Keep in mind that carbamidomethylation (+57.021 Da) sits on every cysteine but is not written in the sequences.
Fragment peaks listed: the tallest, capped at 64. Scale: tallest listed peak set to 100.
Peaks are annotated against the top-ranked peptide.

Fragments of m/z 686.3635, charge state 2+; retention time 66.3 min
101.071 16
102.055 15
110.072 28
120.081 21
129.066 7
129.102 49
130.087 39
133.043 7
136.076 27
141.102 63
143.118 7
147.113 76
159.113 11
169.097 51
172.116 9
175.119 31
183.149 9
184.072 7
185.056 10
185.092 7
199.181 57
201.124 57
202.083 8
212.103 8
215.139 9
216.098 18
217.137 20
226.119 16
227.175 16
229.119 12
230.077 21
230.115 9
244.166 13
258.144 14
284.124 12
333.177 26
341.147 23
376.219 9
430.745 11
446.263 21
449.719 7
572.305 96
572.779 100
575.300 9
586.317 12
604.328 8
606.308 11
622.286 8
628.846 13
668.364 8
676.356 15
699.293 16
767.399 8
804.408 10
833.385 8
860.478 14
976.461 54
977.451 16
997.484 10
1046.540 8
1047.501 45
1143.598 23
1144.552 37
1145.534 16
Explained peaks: 101.07 (imm. Q) | 102.06 (imm. E) | 129.10 (y1-H2O) | 130.09 (y1-NH3) | 147.11 (y1) | 199.18 (a2) | 226.12 (int PAG) | 227.18 (b2) | 258.14 (y2-H2O) | 333.18 (y3) | 341.15 (int PAGD) | 446.26 (y4) | 572.78 (y11++) | 575.30 (y5) | 676.36 (y6) | 804.41 (y7) | 976.46 (y9) | 1047.50 (y10) | 1144.55 (y11)
Suggested sequence: ILPAGDQTEIGEK at M+1
Probability correct: 90%
Alternative assignments: DLPADVREETVK (prob. 5%)
The evidence is split between these peptides.
PTMs: none
Molecular formula: C59H99N15O22
Theoretical neutral mass: 1369.7089 Da
Bonds covered: 9 of 12
Observed mass: 1370.712 Da (M+1 peak)
Order not fixed by the main ion series: G5-D6, G11-E12

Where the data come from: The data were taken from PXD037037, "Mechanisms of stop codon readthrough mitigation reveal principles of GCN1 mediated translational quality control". The study covers Caenorhabditis elegans and Homo sapiens. Proteins were subjected to digestion with trypsin. Tandem mass spectra were obtained on Q Exactive HF by means of HCD fragmentation.